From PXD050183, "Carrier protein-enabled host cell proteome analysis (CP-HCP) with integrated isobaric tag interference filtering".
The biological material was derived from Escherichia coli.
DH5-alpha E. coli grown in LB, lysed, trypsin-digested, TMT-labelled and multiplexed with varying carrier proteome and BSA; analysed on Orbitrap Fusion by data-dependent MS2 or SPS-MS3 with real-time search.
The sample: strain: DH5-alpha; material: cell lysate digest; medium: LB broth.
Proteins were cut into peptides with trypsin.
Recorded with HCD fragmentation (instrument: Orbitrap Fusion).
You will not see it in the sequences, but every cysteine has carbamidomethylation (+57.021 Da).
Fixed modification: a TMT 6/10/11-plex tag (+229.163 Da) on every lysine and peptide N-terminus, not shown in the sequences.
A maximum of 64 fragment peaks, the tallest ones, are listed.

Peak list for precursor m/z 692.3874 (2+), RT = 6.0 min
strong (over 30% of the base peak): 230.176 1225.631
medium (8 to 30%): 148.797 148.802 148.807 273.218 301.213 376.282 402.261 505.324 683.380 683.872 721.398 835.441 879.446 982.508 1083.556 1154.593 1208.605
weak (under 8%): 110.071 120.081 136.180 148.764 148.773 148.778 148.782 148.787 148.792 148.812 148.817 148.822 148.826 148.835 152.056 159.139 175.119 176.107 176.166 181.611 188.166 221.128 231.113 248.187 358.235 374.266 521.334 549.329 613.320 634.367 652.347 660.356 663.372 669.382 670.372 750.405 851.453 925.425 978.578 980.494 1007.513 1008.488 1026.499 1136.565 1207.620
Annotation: 120.081 = imm. F | 273.218 = a1 | 301.213 = b1 | 374.266 = a2 | 376.282 = y1 | 402.261 = b2 | 505.324 = y2 | 521.334 = a3 | 549.329 = b3 | 634.367 = y3 | 663.372 = b4 | 683.380 = precursor-H2O^2 | 683.872 = precursor-NH3^2 | 721.398 = y4 | 750.405 = b5 | 835.441 = y5 | 851.453 = a6 | 879.446 = b6 | 980.494 = a7 | 982.508 = y6 | 1008.488 = b7 | 1083.556 = y7
Candidate sequences:
- ATFNSEEK (99%)
Monoisotopic mass: 1382.7447 Da | Bonds covered: 7 of 7 | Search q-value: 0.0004 | Protein: 2-oxoglutarate dehydrogenase E1 component (sucA, P0AFG5) | Residues: 193-200 | Taxon: Escherichia coli | Precursor neutral mass: 1382.760 Da | Stretches of unproven order: none